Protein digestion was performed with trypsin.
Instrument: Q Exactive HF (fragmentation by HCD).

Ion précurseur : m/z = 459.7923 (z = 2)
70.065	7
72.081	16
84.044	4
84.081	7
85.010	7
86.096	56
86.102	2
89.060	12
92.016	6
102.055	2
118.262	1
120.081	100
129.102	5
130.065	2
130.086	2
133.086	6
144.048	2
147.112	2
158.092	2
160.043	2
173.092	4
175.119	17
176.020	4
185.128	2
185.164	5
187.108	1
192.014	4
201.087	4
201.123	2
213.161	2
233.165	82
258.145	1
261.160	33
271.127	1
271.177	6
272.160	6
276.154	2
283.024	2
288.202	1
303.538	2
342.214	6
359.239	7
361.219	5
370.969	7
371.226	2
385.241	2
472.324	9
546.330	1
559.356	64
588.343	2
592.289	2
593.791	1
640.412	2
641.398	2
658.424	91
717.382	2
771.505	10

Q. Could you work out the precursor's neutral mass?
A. It comes to 917.570 Da, via (m/z − 1.00728) × 2.

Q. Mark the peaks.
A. 175.119 (y1), 288.202 (y2), 359.239 (y3), 472.324 (y4), 559.356 (y5), 658.424 (y6), 771.505 (y7), 261.160 (b2), 158.092 (y1-NH3), 271.177 (y2-NH3), 640.412 (y6-H2O), 641.398 (y6-NH3), 342.214 (b3-H2O), 233.165 (a2), 185.128 (int(LA)), 185.164 (int(LV-CO)), 187.108 (int(VS)), 201.123 (int(SL)), 213.161 (int(LV)), 272.160 (int(SLA)), 371.226 (int(VSLA)), 72.081 (imm(V)), 86.096 (imm(L/I)), 120.081 (imm(F))

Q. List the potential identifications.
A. FLVSLALR - 0.99

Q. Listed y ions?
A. y1, y2, y3, y4, y5, y6 and y7.